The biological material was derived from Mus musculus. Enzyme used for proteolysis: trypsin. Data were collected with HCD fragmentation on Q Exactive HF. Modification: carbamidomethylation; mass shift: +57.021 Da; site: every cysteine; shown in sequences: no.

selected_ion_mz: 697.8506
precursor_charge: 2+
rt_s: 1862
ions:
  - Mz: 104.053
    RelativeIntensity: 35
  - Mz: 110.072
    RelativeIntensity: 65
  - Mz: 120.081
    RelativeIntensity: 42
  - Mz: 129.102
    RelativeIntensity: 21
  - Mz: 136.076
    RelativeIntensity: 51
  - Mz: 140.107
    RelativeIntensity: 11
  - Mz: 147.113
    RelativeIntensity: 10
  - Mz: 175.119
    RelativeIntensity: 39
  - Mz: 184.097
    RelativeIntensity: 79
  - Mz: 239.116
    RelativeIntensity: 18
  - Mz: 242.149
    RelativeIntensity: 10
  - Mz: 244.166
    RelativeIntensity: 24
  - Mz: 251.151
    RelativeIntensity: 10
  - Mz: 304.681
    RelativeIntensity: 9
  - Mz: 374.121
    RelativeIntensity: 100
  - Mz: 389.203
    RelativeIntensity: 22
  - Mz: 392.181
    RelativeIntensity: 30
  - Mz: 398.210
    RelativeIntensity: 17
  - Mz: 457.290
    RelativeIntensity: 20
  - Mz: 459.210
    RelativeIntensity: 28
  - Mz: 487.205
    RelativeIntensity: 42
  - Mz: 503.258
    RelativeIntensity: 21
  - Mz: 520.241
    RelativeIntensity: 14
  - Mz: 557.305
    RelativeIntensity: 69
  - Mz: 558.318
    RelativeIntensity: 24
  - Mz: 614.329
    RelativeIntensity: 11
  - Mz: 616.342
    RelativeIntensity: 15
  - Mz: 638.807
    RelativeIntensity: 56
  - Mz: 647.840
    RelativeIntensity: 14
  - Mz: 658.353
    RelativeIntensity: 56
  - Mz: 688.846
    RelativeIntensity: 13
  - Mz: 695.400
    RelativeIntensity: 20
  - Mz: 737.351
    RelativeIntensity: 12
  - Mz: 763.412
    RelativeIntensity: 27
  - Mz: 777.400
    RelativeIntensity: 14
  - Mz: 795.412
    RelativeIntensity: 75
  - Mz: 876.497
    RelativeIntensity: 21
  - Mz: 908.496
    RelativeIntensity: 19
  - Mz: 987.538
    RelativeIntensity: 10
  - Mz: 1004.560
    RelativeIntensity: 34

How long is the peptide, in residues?
It contains 11 residues.

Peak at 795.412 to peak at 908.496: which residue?
A residue mass of 113.084, that of leucine or isoleucine (L/I), matches the observed gap of 113.084.

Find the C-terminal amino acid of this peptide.
Arginine, R.

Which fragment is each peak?
y1 +R (175.12); y4 +PK[+100.0160]G (557.31); y5 +T (658.35); y6 +H (795.41); y6²⁺ (398.21); y7 +I (908.50); b3 +[-17.0265]-QMM (374.12); b4 +L (487.21); b6 +IH (737.35); y6-H2O (777.40); y6-H2O²⁺ (389.20); y8-NH3 (1004.56); a4 (459.21); parent-H2O²⁺ (688.85); internal HT (239.12); internal IH (251.15); imm(M) (104.05); imm(H) (110.07)

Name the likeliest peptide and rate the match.
[-17.0265]-QMMLIHTPK[+100.0160]GR
Reliability: 0.99

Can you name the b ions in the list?
b3, b4 and b6.

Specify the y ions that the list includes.
y1, y4, y5, y6 and y7.